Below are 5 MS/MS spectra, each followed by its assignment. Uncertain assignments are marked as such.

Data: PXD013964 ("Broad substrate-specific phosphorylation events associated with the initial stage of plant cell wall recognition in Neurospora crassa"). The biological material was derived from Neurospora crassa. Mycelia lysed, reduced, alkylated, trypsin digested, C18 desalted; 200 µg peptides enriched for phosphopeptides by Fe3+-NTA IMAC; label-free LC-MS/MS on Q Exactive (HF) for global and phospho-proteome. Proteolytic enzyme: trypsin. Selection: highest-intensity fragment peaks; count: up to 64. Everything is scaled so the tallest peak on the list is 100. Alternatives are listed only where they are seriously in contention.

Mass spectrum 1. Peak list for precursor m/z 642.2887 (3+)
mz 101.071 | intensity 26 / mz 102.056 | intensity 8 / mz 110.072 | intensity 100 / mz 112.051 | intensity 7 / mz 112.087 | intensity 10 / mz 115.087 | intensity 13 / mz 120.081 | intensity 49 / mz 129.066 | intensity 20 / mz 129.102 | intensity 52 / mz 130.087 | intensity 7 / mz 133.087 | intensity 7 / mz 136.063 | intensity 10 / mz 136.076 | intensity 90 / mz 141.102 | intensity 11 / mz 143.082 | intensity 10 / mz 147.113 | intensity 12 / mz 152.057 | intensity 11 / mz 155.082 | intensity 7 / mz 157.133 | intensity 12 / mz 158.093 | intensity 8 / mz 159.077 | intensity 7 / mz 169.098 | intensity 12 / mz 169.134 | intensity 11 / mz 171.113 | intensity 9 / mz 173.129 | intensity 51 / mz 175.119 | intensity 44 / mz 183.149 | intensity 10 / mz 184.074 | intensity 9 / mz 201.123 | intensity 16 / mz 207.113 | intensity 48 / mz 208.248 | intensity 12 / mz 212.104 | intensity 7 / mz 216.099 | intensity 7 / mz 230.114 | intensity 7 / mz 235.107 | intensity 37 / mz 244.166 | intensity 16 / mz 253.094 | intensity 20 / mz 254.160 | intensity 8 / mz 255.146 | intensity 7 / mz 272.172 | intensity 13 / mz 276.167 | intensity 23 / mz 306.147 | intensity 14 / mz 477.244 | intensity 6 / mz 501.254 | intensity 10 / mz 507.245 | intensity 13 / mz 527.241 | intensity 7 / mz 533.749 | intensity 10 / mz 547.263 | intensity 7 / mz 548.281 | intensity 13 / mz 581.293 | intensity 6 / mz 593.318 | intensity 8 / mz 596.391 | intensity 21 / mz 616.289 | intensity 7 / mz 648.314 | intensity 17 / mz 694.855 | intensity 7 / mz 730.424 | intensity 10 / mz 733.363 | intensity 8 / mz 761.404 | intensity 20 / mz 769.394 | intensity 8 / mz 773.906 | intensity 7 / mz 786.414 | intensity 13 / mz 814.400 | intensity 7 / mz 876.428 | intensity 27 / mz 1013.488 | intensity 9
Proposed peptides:
* RTSESAS[Phospho]IHDLTMSGPR	30%
* RTSES[Phospho]ASIHDLTMSGPR	25%
* RTS[Phospho]ESASIHDLTMSGPR	20%
* RT[Phospho]SESASIHDLTMSGPR	10%
The fragments leave the site open.
Neutral mass: 1923.844 Da
Marked peaks for the leading candidate: 102.056 (imm(E)) | 110.072 (imm(H)) | 112.087 (imm(R-17)) | 158.093 (y1-17) | 175.119 (y1) | 254.160 (y2-18) | 255.146 (y2-17) | 272.172 (y2) | 507.245 (y9(2+)) | 533.749 (b10-98(2+)) | 547.263 (y5) | 648.314 (y6) | 761.404 (y7) | 814.400 (b8-98) | 876.428 (y8) | 1013.488 (y9)

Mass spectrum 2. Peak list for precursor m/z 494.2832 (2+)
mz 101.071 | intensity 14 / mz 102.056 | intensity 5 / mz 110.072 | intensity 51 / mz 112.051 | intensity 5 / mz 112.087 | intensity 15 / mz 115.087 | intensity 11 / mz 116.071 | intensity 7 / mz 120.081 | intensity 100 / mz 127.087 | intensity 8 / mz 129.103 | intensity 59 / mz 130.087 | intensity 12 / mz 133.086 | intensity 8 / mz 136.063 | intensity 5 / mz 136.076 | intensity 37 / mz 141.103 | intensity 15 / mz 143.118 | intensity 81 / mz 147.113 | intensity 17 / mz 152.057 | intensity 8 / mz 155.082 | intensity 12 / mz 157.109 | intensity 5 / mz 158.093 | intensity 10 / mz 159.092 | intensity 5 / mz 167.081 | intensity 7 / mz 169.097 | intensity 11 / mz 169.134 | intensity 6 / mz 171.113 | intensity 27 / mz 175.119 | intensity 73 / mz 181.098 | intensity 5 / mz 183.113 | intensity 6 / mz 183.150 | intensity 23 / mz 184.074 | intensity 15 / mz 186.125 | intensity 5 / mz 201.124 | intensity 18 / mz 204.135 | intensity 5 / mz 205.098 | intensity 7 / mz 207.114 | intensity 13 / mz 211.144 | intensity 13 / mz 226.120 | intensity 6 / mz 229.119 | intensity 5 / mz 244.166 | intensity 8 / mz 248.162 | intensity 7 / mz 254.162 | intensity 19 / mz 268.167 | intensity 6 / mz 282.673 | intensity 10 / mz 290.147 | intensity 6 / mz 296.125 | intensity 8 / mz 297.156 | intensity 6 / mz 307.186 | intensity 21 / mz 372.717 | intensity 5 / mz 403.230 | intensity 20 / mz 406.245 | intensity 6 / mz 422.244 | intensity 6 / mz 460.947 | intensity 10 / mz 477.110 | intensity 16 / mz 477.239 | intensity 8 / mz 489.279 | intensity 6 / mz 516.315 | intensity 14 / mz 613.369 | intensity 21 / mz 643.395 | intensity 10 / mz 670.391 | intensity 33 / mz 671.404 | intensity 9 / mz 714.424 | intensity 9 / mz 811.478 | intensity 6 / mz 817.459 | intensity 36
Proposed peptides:
* AVFGPLIDR	99%
Calculated monoisotopic mass: 986.5549 Da
Precursor mass error: -3.1 ppm
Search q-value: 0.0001
Neutral mass: 986.552 Da
Marked peaks: 112.087 (imm(R-17)) | 120.081 (imm(F)) | 127.087 (int(GP-28)) | 143.118 (a2) | 155.082 (int(GP)) | 157.109 (y1-18) | 158.093 (y1-17) | 171.113 (b2) | 175.119 (y1) | 183.150 (int(PL-28)) | 201.124 (int(ID-28)) | 205.098 (int(FG)) | 211.144 (int(PL)) | 229.119 (int(ID)) | 268.167 (int(GPL)) | 290.147 (y2) | 307.186 (y5(2+)) | 403.230 (y3) | 516.315 (y4) | 613.369 (y5) | 670.391 (y6) | 817.459 (y7)

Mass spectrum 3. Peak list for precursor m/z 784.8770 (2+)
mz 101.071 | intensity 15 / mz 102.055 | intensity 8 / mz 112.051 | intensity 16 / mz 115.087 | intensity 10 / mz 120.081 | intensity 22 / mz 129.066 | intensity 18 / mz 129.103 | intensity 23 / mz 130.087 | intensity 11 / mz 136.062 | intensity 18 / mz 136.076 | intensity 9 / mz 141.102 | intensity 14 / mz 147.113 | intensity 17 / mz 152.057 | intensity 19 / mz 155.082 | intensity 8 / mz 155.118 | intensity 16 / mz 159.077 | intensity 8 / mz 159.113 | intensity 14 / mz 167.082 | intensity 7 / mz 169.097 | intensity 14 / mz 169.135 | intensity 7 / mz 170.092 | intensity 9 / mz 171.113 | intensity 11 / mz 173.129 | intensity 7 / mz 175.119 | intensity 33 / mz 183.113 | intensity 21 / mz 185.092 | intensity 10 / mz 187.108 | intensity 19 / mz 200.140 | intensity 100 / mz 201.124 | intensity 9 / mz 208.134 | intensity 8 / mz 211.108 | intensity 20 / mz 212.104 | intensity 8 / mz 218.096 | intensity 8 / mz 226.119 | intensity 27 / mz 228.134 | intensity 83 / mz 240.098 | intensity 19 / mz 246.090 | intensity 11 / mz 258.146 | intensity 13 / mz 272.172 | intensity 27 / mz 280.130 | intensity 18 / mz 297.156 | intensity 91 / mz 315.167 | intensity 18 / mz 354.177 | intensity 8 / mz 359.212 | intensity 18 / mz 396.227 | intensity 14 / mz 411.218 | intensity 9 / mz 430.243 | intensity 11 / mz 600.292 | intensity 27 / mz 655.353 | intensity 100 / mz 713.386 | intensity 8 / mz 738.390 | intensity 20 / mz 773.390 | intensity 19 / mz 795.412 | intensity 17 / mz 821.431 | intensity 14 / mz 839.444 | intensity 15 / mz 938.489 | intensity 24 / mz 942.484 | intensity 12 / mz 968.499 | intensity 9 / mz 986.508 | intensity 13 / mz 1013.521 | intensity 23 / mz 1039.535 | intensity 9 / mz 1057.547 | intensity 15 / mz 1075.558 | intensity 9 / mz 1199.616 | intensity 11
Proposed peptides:
* NLSVAFTT[Phospho]PQASPR	95%
Calculated monoisotopic mass: 1567.7396 Da
Precursor mass error: -0.1 ppm
Neutral mass: 1567.739 Da
Marked peaks: 101.071 (imm(Q)) | 120.081 (imm(F)) | 159.077 (int(AS)) | 159.113 (int(SV-28)) | 167.082 (int(SP-18)) | 169.097 (int(SV-18)) | 171.113 (int(VA)) | 173.129 (int(LS-28)) | 175.119 (y1) | 183.113 (int(LS-18)) | 185.092 (int(SP)) | 187.108 (int(SV)) | 200.140 (a2) | 201.124 (int(LS)) | 211.108 (b2-17) | 226.119 (int(PQ)) | 228.134 (b2) | 258.146 (int(SVA)) | 272.172 (y2) | 297.156 (b3-18) | 315.167 (b3) | 396.227 (b4-18) | 430.243 (y4) | 655.353 (y6) | 738.390 (y7-98) | 839.444 (y8-98) | 986.508 (y9-98) | 1057.547 (y10-98) | 1199.616 (b12-98)

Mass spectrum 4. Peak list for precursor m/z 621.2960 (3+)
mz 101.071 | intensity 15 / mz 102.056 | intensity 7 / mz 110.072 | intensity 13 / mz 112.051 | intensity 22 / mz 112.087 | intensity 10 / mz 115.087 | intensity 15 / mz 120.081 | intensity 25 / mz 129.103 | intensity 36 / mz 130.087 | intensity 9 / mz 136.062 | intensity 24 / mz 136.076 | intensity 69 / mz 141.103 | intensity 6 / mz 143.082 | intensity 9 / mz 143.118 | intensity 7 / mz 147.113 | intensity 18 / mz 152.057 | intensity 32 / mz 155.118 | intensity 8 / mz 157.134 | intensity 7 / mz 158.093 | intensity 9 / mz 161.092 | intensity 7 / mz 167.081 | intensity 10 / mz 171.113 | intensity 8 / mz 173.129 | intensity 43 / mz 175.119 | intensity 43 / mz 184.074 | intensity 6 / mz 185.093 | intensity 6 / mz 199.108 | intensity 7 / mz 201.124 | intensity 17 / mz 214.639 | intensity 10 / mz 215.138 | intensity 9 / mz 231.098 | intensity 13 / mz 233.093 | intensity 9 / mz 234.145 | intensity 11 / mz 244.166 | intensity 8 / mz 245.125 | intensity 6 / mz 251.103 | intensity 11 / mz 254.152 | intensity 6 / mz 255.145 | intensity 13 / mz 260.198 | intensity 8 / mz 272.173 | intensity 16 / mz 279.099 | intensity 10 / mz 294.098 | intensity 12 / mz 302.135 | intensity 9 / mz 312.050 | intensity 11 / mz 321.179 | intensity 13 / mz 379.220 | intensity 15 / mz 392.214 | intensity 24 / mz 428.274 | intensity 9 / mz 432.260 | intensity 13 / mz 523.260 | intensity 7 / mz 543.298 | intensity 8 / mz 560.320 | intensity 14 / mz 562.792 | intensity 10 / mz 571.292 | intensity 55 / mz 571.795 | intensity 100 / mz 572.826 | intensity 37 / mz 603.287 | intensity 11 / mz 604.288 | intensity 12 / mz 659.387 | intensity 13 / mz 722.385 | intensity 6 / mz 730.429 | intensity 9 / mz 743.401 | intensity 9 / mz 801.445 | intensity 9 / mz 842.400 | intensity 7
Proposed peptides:
* YDYARS[Phospho]PQAAVQGISR	85%
* something else	15%
Calculated monoisotopic mass: 1860.8520 Da
Precursor mass error: +7.6 ppm
Neutral mass: 1860.866 Da
Marked peaks: 101.071 (imm(Q)) | 112.087 (imm(R-17)) | 136.076 (imm(Y)) | 158.093 (y1-17) | 175.119 (y1) | 245.125 (y2-17) | 251.103 (a2) | 279.099 (b2) | 432.260 (y4) | 543.298 (y5-17) | 560.320 (y5) | 659.387 (y6) | 730.429 (y7) | 743.401 (y14-98(2+)) | 801.445 (y8)

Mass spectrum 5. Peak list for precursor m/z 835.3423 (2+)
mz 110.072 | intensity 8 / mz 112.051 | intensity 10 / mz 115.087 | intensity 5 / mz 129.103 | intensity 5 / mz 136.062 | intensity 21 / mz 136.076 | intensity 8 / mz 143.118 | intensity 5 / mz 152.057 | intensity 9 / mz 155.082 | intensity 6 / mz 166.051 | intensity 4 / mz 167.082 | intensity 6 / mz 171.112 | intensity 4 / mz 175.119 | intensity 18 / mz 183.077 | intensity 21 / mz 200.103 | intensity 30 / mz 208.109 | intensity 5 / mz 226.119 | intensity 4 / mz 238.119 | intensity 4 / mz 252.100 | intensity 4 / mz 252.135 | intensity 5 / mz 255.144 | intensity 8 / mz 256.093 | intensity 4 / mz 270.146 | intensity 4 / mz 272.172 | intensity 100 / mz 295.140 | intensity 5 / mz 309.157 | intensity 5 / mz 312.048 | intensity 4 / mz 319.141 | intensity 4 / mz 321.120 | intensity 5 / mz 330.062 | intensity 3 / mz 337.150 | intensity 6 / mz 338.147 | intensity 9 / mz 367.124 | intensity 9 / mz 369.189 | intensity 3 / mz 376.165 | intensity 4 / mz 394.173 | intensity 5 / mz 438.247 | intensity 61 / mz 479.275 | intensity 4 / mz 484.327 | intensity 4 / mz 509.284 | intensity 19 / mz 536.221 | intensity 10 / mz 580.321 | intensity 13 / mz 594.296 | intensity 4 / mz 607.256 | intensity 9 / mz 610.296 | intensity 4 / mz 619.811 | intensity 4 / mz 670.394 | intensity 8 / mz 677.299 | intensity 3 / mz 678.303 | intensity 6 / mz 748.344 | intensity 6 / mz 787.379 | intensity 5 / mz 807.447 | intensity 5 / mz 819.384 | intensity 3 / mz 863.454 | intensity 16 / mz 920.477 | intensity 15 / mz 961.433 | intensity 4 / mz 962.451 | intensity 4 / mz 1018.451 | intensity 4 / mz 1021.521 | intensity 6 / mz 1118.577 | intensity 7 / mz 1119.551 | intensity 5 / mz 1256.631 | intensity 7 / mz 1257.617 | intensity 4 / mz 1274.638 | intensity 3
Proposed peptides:
* AQSS[Phospho]PTGPWAAPS[Phospho]PR	70%
* AQS[Phospho]SPTGPWAAPS[Phospho]PR	25%
The fragments leave the site open.
Neutral mass: 1668.670 Da
Marked peaks for the leading candidate: 155.082 (int(GP)) | 175.119 (y1) | 183.077 (b2-17) | 200.103 (b2) | 255.144 (y2-17) | 272.172 (y2) | 438.247 (y4-98) | 509.284 (y5-98) | 536.221 (y4) | 580.321 (y6-98) | 607.256 (y5) | 610.296 (int(PTGPWA)) | 678.303 (y6) | 863.454 (y8-98) | 920.477 (y9-98) | 961.433 (y8) | 1018.451 (y9) | 1021.521 (y10-98) | 1118.577 (y11-98)